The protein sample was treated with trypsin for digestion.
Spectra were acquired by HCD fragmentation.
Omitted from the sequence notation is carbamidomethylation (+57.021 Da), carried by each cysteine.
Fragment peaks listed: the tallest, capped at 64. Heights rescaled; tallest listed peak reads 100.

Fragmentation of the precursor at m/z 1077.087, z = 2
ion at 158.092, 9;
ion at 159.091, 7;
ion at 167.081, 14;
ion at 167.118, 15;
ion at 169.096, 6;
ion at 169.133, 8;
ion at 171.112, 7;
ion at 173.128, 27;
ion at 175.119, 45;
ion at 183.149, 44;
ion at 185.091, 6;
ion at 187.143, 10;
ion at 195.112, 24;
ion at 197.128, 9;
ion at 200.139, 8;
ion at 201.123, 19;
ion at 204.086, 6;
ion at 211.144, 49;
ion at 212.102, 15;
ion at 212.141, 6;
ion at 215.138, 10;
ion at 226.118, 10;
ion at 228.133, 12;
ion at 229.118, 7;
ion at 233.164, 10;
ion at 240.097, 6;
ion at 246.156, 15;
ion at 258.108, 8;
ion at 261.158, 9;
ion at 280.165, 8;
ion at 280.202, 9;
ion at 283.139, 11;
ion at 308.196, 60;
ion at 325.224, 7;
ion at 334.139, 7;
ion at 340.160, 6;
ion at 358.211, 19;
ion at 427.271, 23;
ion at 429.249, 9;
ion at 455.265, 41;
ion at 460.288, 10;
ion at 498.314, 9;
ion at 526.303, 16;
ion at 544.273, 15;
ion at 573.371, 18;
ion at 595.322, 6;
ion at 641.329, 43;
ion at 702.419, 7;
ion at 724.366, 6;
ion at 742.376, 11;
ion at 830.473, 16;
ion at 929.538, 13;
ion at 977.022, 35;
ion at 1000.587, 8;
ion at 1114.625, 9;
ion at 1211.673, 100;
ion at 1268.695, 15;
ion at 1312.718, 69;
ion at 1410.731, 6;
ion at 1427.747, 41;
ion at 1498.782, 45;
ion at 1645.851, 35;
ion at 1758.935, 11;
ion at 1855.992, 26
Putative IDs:
#1 SLPPLFADTPNAVQELTIAR: 0.99
PTMs: none
Calculated monoisotopic mass: 2152.1528 Da
Intensity explained: 86%
Bond coverage: 16 of 19
Observed mass: 2152.159 Da
Order not shown by the fragments: S1-L2, N11-A12, T17-I18
Assignments:
  175.119 y_1
  246.156 y_2
  460.288 y_4
  573.371 y_5
  702.419 y_6
  830.473 y_7
  929.538 y_8
  1114.625 y_10
  1211.673 y_11
  1312.718 y_12
  1427.747 y_13
  1498.782 y_14
  1645.851 y_15
  1758.935 y_16
  1855.992 y_17
  977.022 y_18(2+)
  201.123 b_2
  158.092 y_1-NH3
  1410.731 y_13-NH3
  280.165 b_3-H2O
  173.128 a_2
  167.118 PP-CO internal
  171.112 AV internal
  183.149 LP-CO internal
  187.143 LT-CO internal
  195.112 PP internal
  197.128 LT-H2O internal
  200.139 VQ-CO internal
  211.144 LP internal
  212.102 PN internal
  215.138 LT internal
  228.133 VQ internal
  233.164 LF-CO internal
  240.097 QE-H2O internal
  258.108 QE internal
  261.158 LF internal
  283.139 PNA internal
  308.196 LPP internal
  334.139 FAD internal
  358.211 PLF internal
  429.249 PLFA internal
  455.265 PPLF internal
  526.303 PPLFA internal
  544.273 PLFAD internal
  641.329 PPLFAD internal